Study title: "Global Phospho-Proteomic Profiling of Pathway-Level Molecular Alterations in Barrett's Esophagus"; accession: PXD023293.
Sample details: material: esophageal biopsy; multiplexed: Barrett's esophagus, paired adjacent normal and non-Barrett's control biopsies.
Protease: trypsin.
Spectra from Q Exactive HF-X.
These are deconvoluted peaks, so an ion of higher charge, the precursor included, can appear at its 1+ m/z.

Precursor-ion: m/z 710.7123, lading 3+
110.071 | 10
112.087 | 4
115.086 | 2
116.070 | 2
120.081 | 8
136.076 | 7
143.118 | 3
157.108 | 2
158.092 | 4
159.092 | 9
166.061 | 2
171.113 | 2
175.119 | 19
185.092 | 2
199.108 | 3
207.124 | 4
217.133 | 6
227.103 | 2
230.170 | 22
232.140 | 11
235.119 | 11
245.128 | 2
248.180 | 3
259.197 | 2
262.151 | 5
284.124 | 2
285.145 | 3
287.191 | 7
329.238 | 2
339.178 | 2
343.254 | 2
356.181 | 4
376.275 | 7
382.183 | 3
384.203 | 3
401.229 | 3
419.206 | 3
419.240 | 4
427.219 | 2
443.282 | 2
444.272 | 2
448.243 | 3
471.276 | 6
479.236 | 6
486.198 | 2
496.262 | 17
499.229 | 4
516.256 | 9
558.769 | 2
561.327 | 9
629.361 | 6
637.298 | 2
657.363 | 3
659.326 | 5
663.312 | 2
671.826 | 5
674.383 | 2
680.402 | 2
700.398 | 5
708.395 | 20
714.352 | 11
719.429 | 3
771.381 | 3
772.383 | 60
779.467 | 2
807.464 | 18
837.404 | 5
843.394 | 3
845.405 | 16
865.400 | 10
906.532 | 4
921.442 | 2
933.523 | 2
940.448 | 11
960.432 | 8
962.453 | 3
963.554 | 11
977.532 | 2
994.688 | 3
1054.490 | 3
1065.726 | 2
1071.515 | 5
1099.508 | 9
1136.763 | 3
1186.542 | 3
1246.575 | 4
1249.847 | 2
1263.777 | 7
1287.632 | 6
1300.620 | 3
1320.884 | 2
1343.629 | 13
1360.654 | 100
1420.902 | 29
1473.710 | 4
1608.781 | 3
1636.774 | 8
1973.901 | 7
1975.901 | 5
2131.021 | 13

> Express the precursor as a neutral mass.
By the relation M = (m/z − 1.00728) × 3, M is 2129.115 Da.

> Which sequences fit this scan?
1. [TMT6plex]-MSIFVVGINPEGPAAADGR (0.99)

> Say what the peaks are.
y1 175.119 | y2 232.140 | y5++ 245.128 | y8 714.352 | y9 843.394 | y10 940.448 | y11 1054.490 | b2 448.243 | b3 561.327 | b4 708.395 | b5 807.464 | b6 906.532 | b7 963.554 | y1-H2O 157.108 | y1-NH3 158.092 | a4 680.402 | a5 779.467 | Imm-R-NH3 112.087 | Imm-F 120.081 | intact tag 230.170

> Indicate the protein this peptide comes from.
InaD-like protein (PATJ, Q8NI35), residues 1262 to 1280.

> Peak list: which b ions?
b2, b3, b4, b5, b6 and b7.